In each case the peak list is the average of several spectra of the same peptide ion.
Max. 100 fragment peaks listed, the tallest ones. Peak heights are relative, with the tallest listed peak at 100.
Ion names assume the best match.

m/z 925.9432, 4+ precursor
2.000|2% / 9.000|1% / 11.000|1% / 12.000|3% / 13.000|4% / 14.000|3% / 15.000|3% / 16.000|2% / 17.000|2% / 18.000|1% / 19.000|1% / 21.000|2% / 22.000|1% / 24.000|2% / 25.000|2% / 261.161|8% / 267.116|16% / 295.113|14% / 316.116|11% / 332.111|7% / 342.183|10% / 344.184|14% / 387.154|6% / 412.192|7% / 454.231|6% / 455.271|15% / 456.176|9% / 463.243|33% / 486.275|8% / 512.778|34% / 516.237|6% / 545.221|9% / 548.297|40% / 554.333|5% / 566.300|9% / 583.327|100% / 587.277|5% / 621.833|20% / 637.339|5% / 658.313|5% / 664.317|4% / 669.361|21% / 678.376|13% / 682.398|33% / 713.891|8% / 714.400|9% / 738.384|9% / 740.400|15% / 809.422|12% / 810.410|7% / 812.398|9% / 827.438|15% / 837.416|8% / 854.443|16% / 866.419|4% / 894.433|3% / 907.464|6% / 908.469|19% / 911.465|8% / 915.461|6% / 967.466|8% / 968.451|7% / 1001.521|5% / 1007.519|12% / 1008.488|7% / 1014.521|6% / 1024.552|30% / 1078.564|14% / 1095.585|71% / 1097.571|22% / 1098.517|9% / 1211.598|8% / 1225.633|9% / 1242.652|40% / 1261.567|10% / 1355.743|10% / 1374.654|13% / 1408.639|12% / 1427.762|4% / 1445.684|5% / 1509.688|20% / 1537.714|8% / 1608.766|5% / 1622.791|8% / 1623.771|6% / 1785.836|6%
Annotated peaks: 316.116 -> internal-DEA; 332.111 -> internal-SDE; 344.184 -> internal-ETL; 387.154 -> internal-DEAA; 412.192 -> y3; 669.361 -> b7; 740.400 -> b8; 837.416 -> b9-NH3; 854.443 -> b9; 907.464 -> b10-H2O; 1007.519 -> b11-NH3; 1024.552 -> b11; 1078.564 -> b12-NH3; 1095.585 -> b12; 1225.633 -> b13-NH3; 1242.652 -> b13; 1355.743 -> b14; 1785.836 -> y35-NH3++
Call: LGGAQEIANAVAFLASDEAAYITGETLHVN(deam)GGM(ox)YMV (about even)

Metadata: Sample origin: Escherichia coli. The fragments were produced by HCD.